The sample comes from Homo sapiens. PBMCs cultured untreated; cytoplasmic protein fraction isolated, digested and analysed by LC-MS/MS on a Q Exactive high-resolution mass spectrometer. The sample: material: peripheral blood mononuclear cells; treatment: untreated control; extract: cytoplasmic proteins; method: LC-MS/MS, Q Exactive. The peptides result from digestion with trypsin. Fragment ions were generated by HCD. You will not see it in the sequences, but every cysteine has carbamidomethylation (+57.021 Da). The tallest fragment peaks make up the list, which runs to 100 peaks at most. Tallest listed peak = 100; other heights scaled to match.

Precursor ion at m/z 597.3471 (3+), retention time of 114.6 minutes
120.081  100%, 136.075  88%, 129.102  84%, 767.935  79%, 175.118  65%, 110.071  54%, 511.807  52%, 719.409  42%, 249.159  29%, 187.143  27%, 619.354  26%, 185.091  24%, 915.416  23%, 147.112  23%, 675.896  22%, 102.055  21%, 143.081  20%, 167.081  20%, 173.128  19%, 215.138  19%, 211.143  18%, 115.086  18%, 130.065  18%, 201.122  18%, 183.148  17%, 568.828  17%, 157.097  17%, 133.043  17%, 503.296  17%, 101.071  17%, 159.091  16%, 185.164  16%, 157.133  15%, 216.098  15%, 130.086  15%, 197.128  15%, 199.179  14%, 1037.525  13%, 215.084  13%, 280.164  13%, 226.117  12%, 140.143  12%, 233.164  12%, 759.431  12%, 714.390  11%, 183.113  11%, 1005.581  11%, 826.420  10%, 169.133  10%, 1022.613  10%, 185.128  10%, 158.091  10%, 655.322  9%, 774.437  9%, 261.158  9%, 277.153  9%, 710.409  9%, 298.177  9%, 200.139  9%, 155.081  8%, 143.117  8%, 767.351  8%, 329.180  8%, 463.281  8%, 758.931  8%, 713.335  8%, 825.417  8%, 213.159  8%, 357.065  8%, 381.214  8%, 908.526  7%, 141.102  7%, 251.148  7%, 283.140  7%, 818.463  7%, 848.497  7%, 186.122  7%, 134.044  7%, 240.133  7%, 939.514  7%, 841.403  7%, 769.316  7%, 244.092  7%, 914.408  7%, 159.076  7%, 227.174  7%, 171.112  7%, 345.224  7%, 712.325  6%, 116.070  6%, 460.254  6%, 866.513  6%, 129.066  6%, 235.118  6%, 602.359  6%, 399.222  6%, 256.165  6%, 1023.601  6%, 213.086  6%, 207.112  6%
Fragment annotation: 175.118: y1, 463.281: y8²⁺, 1022.613: y9, 511.807: y9²⁺, 568.828: y10²⁺, 619.354: y11²⁺, 675.896: y12²⁺, 719.409: y13²⁺, 767.935: y14²⁺, 143.081: b2, 256.165: b3, 158.091: y1-NH3, 908.526: y8-NH3, 1005.581: y9-NH3, 503.296: y9-NH3²⁺, 710.409: y13-H2O²⁺, 758.931: y14-H2O²⁺, 115.086: a2, 280.164: internal-LPS-H2O, 298.177: internal-LPS, 329.180: internal-LTN, 399.222: internal-PSLT, 759.431: y14-H2O²⁺ 13C
Candidates:
1) AALPSLTNPPSLSPIRR	0.99
Precursor error: -0.9 ppm; Bonds covered: 9 of 16; Protein match: Huntingtin (HTT, P42858); Position in protein: 1167-1183; Organism: Homo sapiens; Observed mass: 1789.019 Da; Order taken from the database: P10-R16